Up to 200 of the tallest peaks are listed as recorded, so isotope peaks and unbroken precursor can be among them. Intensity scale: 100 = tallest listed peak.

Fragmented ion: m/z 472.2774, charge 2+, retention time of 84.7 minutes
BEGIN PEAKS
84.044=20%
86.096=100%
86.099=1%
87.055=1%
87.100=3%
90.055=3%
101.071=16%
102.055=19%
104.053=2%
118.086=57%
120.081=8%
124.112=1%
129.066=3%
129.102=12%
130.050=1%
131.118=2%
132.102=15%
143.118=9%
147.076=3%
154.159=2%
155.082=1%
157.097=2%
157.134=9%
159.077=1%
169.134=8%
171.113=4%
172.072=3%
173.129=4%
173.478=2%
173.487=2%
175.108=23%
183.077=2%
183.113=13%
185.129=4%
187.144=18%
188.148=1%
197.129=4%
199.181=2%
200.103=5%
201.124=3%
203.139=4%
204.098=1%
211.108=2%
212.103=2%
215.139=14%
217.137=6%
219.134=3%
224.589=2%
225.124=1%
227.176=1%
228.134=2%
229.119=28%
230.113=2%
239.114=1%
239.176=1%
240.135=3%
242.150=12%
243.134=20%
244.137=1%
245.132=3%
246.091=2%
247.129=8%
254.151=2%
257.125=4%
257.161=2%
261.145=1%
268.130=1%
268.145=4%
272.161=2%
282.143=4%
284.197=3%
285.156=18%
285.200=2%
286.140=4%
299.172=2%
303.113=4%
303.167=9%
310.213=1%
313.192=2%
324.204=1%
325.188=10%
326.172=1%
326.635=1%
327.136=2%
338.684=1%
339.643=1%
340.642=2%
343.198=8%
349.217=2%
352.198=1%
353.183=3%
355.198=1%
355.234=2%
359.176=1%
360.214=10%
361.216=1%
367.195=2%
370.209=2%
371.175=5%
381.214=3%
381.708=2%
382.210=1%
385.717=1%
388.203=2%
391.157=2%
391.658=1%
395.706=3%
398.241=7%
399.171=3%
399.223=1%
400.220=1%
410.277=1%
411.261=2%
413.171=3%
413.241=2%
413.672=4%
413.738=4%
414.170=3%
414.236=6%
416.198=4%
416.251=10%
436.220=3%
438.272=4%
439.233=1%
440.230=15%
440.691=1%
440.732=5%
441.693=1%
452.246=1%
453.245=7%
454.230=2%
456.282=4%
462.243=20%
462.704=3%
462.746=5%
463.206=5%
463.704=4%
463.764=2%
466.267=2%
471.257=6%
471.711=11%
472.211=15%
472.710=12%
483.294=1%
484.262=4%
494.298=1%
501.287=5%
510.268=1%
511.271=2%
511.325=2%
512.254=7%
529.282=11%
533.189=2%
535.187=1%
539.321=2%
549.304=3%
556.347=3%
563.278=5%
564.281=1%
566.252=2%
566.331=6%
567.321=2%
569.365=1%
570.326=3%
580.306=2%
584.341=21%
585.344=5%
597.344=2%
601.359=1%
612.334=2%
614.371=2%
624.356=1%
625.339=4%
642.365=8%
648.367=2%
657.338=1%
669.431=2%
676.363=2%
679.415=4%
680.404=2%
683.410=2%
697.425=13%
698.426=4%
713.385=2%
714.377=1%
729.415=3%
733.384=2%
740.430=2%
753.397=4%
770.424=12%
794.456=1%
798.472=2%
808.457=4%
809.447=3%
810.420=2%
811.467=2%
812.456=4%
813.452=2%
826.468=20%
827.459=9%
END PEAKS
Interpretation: TLQAGILEV [confident, 99%]
Mods: none; Calculated mass: 942.5386 Da; Matched intensity: 48%; Backbone bonds with an ion: 6 of 8; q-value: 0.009; Protein match: Chromodomain-helicase-DNA-binding protein 6 (CHD6, Q8TD26); Location: 2307-2315; Neutral mass: 942.540 Da; Order not fixed by the main ion series: T1-L2, G5-I6
Peak annotations:
- imm. L/I, 86.096
- y(1), 118.086
- y(2)-18, 229.119
- b(6), 584.341
- int. LE, 243.134
- b(8), 826.468
- imm. E-18, 84.044
- imm. E, 102.055
- a(2), 187.144
- imm. Q, 101.071
- b(2), 215.139
- b(7), 697.425
- int. LQ, 242.150
- y(3), 360.214
- b(3)-18, 325.188
- int. GI-28, 143.118
- b(3), 343.198
- y(2), 247.129
- b(5)-18, 453.245
- b(6)-18, 566.331
- b(4), 414.236
- int. QA, 200.103
- b(6) M+1, 585.344
- int. QAG, 257.125
- b(2)-18, 197.129
- b(7)-18, 679.415
- b(7) M+1, 698.426
- int. GI, 171.113
- b(8)-18, 808.457
- y(7), 729.415
- imm. L/I M+1, 87.100
- a(6), 556.347
- int. AG, 129.066
- b(8)-17, 809.447
- int. GIL, 284.197
- b(5)-17, 454.230
- a(7), 669.431
- int. LQAG, 370.209
- int. AGIL, 355.234
- int. IL-28, 199.181
- b(7)-17, 680.404
- a(8), 798.472
- precursor-17^2+, 463.764
- int. GILE, 413.241
- int. LE-18, 225.124
- y(6), 601.359
- b(3)-17, 326.172
- int. LE M+1, 244.137
- int. IL, 227.176
- y(3) M+1, 361.216
- a(2) M+1, 188.148
Likely also present: LMNGLIQGV (2+), giving y(2) 175.108, b(2) 245.132, y(3) 303.167, b(3) 359.176, b(4) 416.198, y(4) 416.251, b(5) 529.282, b(6) 642.365, b(7) 770.424

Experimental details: Material from Homo sapiens was analysed. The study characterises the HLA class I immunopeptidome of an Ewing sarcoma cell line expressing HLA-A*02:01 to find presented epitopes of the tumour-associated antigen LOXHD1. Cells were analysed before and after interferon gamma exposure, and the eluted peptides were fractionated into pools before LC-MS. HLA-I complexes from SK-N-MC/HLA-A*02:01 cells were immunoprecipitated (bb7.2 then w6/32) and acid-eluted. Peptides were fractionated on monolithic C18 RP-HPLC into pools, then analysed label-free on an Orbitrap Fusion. Sample conditions: run type: fraction series; strain: SK-N-MC expressing HLA-A*02:01; material: cells; health: Ewing sarcoma; treatment: interferon gamma; dose: 100 IU/mL; time: 24 h; extract: HLA class I peptides (bb7.2 immunoprecipitation); fraction: 4. The spectra come from peptides that were not subjected to protease digestion. Instrument used: Orbitrap Fusion. Fragmentation used: HCD.